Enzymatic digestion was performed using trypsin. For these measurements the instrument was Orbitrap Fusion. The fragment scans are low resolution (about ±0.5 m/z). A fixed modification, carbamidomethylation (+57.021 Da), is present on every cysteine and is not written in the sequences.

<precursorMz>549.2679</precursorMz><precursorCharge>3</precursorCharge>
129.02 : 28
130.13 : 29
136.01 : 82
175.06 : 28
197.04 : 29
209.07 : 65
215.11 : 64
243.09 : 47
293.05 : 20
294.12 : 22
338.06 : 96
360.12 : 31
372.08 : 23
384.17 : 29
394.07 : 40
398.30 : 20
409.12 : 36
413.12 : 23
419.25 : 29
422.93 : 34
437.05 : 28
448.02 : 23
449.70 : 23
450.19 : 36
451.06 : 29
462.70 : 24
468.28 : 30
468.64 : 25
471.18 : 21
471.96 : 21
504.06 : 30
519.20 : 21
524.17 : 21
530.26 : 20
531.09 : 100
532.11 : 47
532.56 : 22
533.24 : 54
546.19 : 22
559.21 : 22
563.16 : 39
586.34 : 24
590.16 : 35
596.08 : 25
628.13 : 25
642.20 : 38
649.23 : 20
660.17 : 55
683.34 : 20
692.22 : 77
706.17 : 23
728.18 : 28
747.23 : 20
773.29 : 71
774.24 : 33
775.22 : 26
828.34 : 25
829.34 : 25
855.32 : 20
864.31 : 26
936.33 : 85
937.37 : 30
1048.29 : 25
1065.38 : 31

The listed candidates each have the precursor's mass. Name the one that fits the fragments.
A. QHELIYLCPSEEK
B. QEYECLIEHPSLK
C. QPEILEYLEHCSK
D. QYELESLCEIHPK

Choice C, QPEILEYLEHCSK. Matches among the b and y ions: 1 for A, 4 for B, 10 for C and 0 for D.

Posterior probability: 99%
Fragment matches: y3 at 394.07, y4 at 531.09, y5 at 660.17, y6 at 773.29, y7 at 936.33, y7++ at 468.64, y8 at 1065.38, y8++ at 533.24, y9++ at 590.16, b7++ at 437.05, y1-H2O at 129.02, y8-H2O++ at 524.17, b3-NH3 at 338.06, b4-H2O at 450.19, b7-H2O at 855.32, imm(Y) at 136.01, y4 iso1 at 532.11, y6 iso1 at 774.24, y7 iso1 at 937.37